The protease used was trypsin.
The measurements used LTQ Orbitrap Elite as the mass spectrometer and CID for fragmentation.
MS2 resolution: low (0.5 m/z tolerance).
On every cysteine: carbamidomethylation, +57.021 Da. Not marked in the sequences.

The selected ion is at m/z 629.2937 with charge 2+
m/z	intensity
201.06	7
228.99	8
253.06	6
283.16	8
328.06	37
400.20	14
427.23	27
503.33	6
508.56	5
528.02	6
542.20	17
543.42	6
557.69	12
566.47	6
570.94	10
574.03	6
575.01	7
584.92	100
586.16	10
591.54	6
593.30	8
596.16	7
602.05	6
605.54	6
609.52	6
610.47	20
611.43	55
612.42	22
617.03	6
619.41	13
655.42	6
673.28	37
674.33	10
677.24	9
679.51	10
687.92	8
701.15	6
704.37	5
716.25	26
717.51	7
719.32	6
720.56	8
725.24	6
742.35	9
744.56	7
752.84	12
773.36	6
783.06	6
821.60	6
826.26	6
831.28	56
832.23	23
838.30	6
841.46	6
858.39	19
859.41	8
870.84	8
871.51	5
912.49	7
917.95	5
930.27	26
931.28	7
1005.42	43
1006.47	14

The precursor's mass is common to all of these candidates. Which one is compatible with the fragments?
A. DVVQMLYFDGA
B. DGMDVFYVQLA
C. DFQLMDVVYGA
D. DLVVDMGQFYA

Option D: DLVVDMGQFYA. Matches (b and y ions) = 0 for A, 1 for B, 1 for C and 14 for D.

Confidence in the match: 0.99
Identified fragments: 201.06 a2 | 228.99 b2 | 253.06 y2 | 328.06 b3 | 400.20 y3 | 427.23 b4 | 542.20 b5 | 673.28 b6 | 674.33 b6 M+1 | 716.25 y6 | 831.28 y7 | 832.23 y7 M+1 | 858.39 b8 | 859.41 b8 M+1 | 930.27 y8 | 931.28 y8 M+1 | 1005.42 b9 | 1006.47 b9 M+1